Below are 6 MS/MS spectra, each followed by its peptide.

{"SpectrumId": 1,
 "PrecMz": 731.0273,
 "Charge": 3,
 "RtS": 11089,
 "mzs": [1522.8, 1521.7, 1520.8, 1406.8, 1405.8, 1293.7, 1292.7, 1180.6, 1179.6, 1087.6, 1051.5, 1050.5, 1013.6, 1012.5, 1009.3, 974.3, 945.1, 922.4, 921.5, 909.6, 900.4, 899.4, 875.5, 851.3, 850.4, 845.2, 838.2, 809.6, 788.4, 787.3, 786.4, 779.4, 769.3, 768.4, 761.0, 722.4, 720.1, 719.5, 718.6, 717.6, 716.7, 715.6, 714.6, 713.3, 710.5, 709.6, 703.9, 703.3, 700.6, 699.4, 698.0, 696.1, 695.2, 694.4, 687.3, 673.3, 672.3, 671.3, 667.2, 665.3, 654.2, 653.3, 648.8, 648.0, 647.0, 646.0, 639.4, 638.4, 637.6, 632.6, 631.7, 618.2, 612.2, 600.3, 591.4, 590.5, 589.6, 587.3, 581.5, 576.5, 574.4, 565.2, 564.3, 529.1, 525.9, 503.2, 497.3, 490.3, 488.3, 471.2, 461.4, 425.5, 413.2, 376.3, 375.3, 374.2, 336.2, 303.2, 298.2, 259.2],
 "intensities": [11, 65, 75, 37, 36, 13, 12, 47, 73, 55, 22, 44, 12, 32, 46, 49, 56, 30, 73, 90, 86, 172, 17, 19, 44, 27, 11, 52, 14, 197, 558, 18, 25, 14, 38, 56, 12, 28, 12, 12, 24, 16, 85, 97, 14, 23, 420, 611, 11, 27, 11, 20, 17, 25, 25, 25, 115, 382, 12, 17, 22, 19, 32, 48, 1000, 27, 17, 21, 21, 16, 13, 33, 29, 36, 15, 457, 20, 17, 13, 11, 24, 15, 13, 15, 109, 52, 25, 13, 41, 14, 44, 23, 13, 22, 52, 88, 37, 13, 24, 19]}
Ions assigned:
| m/z | ion |
|---|---|
| 336.2 | y6 2+ |
| 374.2 | y3 |
| 503.2 | y4 |
| 525.9 | b8 2+ |
| 574.4 | y5 |
| 590.5 | b9 2+ |
| 647.0 | b10 2+ |
| 671.3 | y6 or y12 2+ |
| 694.4 | b11-H2O 2+ |
| 703.3 | b11 2+ |
| 761.0 | b12 2+ |
| 786.4 | y7 |
| 787.3 | y7 13C |
| 809.6 | b13 2+ |
| 845.2 | b14 2+ |
| 850.4 | b6 |
| 851.3 | b6 13C |
| 899.4 | y8 |
| 900.4 | y8 13C |
| 909.6 | b15 2+ |
| 921.5 | b7 |
| 922.4 | b7 13C |
| 945.1 | b16 2+ |
| 1012.5 | y9 |
| 1013.6 | y9 13C |
| 1050.5 | b8 |
| 1051.5 | b8 13C |
| 1179.6 | b9 |
| 1180.6 | b9 13C |
| 1292.7 | b10 |
| 1405.8 | b11 |
| 1406.8 | b11 13C |
| 1520.8 | b12 |
| 1521.7 | b12 13C |
Match: [TMT6plex]-AYADEAAEELLDPAEAQR
Reliability: confident, 99%
PTMs: a TMT 6/10/11-plex tag on the N-terminus
Explained intensity: 69%
Residues the ladder does not order: A1-A6, Q17-R18

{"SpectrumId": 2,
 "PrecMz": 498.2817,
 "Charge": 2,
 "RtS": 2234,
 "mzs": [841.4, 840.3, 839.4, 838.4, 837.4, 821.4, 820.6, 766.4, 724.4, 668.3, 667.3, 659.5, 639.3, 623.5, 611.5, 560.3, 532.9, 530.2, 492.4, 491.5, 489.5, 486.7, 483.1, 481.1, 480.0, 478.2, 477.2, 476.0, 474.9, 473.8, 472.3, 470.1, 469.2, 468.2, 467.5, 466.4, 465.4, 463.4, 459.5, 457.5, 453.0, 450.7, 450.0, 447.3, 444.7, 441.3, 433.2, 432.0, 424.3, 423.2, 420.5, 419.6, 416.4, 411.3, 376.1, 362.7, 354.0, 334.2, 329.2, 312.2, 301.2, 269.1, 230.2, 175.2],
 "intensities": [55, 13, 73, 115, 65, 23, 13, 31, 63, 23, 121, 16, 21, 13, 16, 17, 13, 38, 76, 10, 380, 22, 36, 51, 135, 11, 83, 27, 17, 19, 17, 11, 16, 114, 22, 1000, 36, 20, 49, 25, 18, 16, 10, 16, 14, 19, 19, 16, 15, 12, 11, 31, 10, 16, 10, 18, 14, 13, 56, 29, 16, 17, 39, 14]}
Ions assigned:
| m/z | ion |
|---|---|
| 312.2 | y3-NH3 |
| 466.4 | y4 |
| 467.5 | y4 13C |
| 489.5 | p-H2O 2+ |
| 530.2 | b3 |
| 639.3 | a4 |
| 667.3 | y6 or b4 |
| 724.4 | b5 |
| 821.4 | b6 |
Match: [TMT6plex]-VSNHGPR
Reliability: probable, 95%
PTMs: a TMT 6/10/11-plex tag on the N-terminus
Explained intensity: 51%
Protein's organism: Rattus norvegicus
Residues the ladder does not order: V1-N3, H4-G5

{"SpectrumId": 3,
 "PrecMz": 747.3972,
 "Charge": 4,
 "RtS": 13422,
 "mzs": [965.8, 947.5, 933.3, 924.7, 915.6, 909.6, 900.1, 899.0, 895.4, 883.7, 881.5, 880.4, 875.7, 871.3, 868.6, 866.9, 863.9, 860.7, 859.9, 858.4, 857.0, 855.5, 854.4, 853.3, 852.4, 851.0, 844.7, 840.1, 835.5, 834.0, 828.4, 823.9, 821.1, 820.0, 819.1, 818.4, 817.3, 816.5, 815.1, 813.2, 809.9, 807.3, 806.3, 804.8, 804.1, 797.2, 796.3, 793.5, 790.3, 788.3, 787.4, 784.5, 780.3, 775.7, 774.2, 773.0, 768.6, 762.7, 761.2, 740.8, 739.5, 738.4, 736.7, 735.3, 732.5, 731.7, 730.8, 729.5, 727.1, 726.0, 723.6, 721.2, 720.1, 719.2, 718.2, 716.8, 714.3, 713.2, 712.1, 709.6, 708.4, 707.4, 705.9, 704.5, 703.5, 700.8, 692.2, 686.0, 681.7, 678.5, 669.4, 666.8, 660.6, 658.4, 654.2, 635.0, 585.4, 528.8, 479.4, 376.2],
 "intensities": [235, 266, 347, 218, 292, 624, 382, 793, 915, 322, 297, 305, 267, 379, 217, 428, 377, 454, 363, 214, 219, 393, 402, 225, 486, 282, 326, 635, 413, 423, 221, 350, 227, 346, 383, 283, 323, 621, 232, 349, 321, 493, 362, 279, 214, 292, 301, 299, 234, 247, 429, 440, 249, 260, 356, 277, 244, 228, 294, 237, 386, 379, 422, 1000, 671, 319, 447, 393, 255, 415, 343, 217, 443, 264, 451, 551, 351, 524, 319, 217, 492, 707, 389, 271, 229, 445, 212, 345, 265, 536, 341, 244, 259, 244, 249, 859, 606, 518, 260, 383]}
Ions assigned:
| m/z | ion |
|---|---|
| 376.2 | y1 |
| 678.5 | b12 2+ |
| 787.4 | b14 2+ |
| 816.5 | y12 2+ |
| 828.4 | y4-H2O |
| 859.9 | y13 2+ |
| 909.6 | y14 2+ |
| 947.5 | y5 |
Match: [TMT6plex]-ISALQSAGVIVSMSPAQLGTC[Carbamidomethyl]M[Oxidation]YK[TMT6plex]
Reliability: probable, 90%
PTMs: a TMT 6/10/11-plex tag on the N-terminus, carbamidomethylation on C21, oxidation on M22 and a TMT 6/10/11-plex tag on K24
Explained intensity: 9%
Protein's organism: Rattus norvegicus
Residues the ladder does not order: I1-I10, M13-S14, P15-G19, T20-Y23

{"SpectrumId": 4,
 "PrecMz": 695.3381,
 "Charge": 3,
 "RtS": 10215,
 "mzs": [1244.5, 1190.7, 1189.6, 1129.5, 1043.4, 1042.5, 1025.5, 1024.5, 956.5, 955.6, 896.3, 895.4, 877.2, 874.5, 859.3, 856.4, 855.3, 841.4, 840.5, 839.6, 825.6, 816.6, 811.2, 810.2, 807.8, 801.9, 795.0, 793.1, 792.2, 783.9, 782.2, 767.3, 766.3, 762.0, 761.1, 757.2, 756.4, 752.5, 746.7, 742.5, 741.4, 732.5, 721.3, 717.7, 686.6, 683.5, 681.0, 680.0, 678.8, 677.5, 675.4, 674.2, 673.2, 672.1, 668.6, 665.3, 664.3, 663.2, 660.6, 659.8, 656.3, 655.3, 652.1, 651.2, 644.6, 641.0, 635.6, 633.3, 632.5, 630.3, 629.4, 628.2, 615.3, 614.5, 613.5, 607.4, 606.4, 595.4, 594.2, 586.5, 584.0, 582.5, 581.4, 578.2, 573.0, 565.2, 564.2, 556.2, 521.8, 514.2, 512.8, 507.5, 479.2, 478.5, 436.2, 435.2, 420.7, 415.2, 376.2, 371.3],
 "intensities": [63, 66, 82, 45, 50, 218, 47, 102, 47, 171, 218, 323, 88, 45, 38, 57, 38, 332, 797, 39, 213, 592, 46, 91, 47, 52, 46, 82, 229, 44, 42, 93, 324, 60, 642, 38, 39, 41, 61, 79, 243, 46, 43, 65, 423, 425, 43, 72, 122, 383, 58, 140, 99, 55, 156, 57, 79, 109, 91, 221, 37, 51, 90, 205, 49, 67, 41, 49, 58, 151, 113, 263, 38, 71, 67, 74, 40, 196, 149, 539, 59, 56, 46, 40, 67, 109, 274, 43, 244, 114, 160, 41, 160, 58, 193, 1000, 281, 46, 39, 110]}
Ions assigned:
| m/z | ion |
|---|---|
| 435.2 | y3 |
| 436.2 | y3 13C |
| 512.8 | b8-H2O 2+ or y8-H2O 2+ |
| 521.8 | y8 2+ or b8 2+ |
| 564.2 | y4 |
| 586.5 | b9-H2O 2+ |
| 595.4 | b9 2+ |
| 628.2 | b4 |
| 629.4 | b4 13C |
| 651.2 | y5 |
| 652.1 | y5 13C |
| 659.8 | b10 2+ |
| 663.2 | y11-H2O 2+ |
| 741.4 | b5 |
| 742.5 | b5 13C |
| 761.1 | b12 2+ |
| 766.3 | y6 |
| 767.3 | y6 13C |
| 816.6 | b13-H2O 2+ |
| 825.6 | b13 2+ |
| 840.5 | b6 |
| 841.4 | b6 13C |
| 895.4 | y7 |
| 896.3 | y7 13C |
| 955.6 | b7 or b15 2+ |
| 1042.5 | b8 or y8 |
| 1129.5 | y9 |
| 1189.6 | b9 |
| 1190.7 | b9 13C |
| 1244.5 | y10 |
Match: [TMT6plex]-DSPVLVDSFEDSEPYR
Reliability: confident, 99%
PTMs: a TMT 6/10/11-plex tag on the N-terminus
Explained intensity: 57%
Protein's organism: Rattus norvegicus
Residues the ladder does not order: D1-V4, S8-F9, P14-R16

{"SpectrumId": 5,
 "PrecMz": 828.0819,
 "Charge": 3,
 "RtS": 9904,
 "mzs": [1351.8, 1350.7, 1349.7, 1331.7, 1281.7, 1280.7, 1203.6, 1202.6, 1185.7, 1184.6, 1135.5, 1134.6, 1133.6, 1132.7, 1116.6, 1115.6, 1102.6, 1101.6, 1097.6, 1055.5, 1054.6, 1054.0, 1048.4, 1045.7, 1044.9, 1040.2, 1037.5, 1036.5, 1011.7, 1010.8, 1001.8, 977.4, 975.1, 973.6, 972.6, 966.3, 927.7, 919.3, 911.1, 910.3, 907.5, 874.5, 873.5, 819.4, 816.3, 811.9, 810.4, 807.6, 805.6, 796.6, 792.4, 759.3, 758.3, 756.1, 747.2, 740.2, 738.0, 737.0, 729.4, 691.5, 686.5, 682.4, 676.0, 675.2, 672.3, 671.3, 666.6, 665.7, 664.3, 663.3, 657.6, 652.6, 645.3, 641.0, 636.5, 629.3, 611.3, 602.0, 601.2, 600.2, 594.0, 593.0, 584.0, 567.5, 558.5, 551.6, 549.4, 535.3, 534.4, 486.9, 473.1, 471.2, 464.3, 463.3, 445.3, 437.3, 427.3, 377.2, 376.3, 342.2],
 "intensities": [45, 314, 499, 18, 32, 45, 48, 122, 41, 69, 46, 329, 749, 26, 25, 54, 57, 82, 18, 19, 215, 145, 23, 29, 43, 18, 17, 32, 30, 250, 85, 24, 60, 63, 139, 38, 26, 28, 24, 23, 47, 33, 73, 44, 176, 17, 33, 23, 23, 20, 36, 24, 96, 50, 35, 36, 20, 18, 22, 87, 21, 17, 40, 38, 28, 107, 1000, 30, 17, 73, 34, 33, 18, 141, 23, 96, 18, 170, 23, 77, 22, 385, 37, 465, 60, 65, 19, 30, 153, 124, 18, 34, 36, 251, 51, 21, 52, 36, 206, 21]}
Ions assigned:
| m/z | ion |
|---|---|
| 376.3 | y1 |
| 377.2 | y1 13C |
| 427.3 | b2-H2O |
| 445.3 | b2 |
| 463.3 | y2 |
| 464.3 | y2 13C |
| 486.9 | b7 2+ |
| 534.4 | y3 |
| 535.3 | y3 13C |
| 567.5 | y8 2+ |
| 593.0 | b9-H2O 2+ |
| 602.0 | b9 2+ |
| 629.3 | b4 |
| 641.0 | y9 2+ |
| 663.3 | y4 |
| 664.3 | y4 13C |
| 666.6 | b10-H2O 2+ |
| 691.5 | y10 2+ |
| 792.4 | y5 |
| 873.5 | b6 |
| 874.5 | b6 13C |
| 907.5 | y6 |
| 972.6 | b7 |
| 973.6 | b7 13C |
| 1001.8 | b16-H2O 2+ |
| 1010.8 | b16 2+ or y16-H2O 2+ |
| 1036.5 | y7 |
| 1037.5 | y7 13C |
| 1054.0 | b17 2+ |
| 1101.6 | b8 |
| 1102.6 | b8 13C |
| 1115.6 | y8-H2O |
| 1133.6 | y8 |
| 1134.6 | y8 13C |
| 1184.6 | b9-H2O |
| 1185.7 | b9-H2O 13C |
| 1202.6 | b9 |
| 1203.6 | b9 13C |
| 1280.7 | y9 |
| 1281.7 | y9 13C |
| 1349.7 | b10 |
| 1350.7 | b10 13C |
Match: [TMT6plex]-NTPSPFVETFPEDEEASK[TMT6plex]
Reliability: confident, 99%
PTMs: a TMT 6/10/11-plex tag on the N-terminus and a TMT 6/10/11-plex tag on K18
Explained intensity: 75%
Protein's organism: Rattus norvegicus
Residues the ladder does not order: N1-T2, P3-S4, P5-F6

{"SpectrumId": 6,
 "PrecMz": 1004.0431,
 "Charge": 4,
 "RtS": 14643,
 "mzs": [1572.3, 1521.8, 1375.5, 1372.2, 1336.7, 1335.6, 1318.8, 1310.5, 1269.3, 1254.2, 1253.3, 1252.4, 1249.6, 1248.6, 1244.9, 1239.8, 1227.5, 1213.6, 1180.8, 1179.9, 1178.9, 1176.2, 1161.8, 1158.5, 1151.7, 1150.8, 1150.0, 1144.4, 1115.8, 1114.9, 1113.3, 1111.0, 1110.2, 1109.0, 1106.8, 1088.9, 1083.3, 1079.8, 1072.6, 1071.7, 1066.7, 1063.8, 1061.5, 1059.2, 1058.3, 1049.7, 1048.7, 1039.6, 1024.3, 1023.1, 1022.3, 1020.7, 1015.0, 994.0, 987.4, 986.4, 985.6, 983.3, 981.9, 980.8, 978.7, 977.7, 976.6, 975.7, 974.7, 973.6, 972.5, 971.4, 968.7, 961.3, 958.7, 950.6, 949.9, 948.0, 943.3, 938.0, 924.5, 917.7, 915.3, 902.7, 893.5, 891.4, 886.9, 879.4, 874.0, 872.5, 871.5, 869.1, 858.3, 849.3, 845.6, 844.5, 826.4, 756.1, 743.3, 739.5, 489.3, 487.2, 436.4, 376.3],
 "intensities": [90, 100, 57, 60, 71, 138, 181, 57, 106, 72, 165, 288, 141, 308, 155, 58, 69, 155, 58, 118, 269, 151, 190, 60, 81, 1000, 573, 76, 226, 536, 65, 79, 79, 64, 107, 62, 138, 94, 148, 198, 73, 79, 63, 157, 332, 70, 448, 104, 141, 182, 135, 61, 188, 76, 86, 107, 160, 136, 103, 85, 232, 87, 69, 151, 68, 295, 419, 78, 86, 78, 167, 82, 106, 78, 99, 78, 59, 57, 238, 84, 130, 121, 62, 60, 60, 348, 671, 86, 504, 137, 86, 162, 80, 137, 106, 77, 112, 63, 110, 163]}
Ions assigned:
| m/z | ion |
|---|---|
| 376.3 | y1 |
| 436.4 | y6 2+ |
| 489.3 | y2 |
| 756.1 | y13 2+ |
| 858.3 | y15 2+ |
| 871.5 | y6 |
| 872.5 | y6 13C |
| 893.5 | y16 2+ |
| 972.5 | y7 |
| 973.6 | y7 13C |
| 985.6 | y18 2+ |
| 994.0 | b18 2+ |
| 1058.3 | b20 2+ |
| 1071.7 | y8 |
| 1072.6 | y8 13C |
| 1114.9 | b21 2+ |
| 1150.0 | b22 2+ |
| 1178.9 | b23 2+ |
| 1248.6 | b10 |
| 1249.6 | b10 13C |
| 1252.4 | b24 2+ |
| 1335.6 | b11 |
| 1336.7 | b11 13C |
| 1572.3 | b31 2+ |
Match: [TMT6plex]-ASFANEDGQVSPGSLLLAGAIAGM[Oxidation]PAASLVTPADVIK[TMT6plex]
Reliability: probable, 90%
PTMs: a TMT 6/10/11-plex tag on the N-terminus, oxidation on M24 and a TMT 6/10/11-plex tag on K37
Explained intensity: 41%
Protein's organism: Rattus norvegicus
Residues the ladder does not order: A1-V10, P12-A18, P25-L29, P32-V35

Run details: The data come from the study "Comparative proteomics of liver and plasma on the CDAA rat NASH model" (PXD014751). Taxonomy: Rattus norvegicus. Conditions of this sample: strain: Han Wistar (RjHan:WI); time: 12 weeks on diet; diet: CDAA and CSAA animals mixed in one TMT plex. Proteins were proteolysed with trypsin. For these measurements the instrument was Orbitrap Fusion Lumos and fragmentation was done by CID. MS2 resolution: low (0.5 m/z tolerance).